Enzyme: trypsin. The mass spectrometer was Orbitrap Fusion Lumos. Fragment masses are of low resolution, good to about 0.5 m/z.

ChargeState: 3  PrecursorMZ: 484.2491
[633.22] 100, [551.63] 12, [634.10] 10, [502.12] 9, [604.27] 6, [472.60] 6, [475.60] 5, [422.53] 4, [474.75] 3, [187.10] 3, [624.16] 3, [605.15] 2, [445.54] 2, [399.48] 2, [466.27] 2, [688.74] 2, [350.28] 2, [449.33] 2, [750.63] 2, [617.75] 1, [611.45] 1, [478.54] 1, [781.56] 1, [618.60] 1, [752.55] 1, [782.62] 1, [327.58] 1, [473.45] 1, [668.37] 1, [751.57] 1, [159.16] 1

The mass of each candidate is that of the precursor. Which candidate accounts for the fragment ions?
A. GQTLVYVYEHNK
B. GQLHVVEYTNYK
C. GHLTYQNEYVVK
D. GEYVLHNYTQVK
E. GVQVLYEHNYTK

The answer is D, GEYVLHNYTQVK. Matching b and y ions: 1 for A, 3 for B, 3 for C, 9 for D and 0 for E.

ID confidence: firm, 99%
Ions assigned:
b2 187.10
y10(3+) 422.53
y7(2+) 445.54
y4 475.60
y8(2+) 502.12
y9(2+) 551.63
y10-H2O(2+) 624.16
y10(2+) 633.22
y6 752.55